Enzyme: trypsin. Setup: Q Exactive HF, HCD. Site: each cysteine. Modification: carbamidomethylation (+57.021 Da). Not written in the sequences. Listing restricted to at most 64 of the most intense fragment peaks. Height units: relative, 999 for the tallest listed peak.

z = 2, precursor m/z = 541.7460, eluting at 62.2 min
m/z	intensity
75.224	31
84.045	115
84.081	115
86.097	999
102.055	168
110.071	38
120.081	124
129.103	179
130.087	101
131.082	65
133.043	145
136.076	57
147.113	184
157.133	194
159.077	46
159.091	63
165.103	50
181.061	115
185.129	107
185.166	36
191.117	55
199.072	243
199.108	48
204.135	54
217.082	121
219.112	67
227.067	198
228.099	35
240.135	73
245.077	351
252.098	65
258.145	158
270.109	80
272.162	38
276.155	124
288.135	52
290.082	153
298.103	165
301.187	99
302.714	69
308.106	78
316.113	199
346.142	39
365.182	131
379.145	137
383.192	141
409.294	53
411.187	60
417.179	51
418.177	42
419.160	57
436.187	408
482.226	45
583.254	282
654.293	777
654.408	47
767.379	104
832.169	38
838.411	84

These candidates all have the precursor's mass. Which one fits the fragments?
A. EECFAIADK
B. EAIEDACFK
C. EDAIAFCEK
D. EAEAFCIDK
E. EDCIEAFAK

Answer: C (EDAIAFCEK). Count the b and y ions that match: 1 for A, 1 for B, 9 for C, 1 for D and 3 for E.

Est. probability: 0.99
What each peak is:
ion	m/z
E-H2O immonium	84.045
K-NH3 immonium	84.081
L/I immonium	86.097
a1	102.055
F immonium	120.081
y1-H2O	129.103
y1-NH3	130.087
C(cam) immonium	133.043
y1	147.113
internal-AI-CO	157.133
internal-AI	185.129
internal-AF-CO	191.117
a2	217.082
internal-AF	219.112
b2-H2O	227.067
b2	245.077
y2-H2O	258.145
y2	276.155
internal-CE	290.082
b3-H2O	298.103
internal-FC	308.106
b3	316.113
internal-AFC	379.145
b4-H2O	411.187
y3-H2O	418.177
y3-NH3	419.160
y3	436.187
b5-H2O	482.226
y4	583.254
y5	654.293
y6	767.379
y7	838.411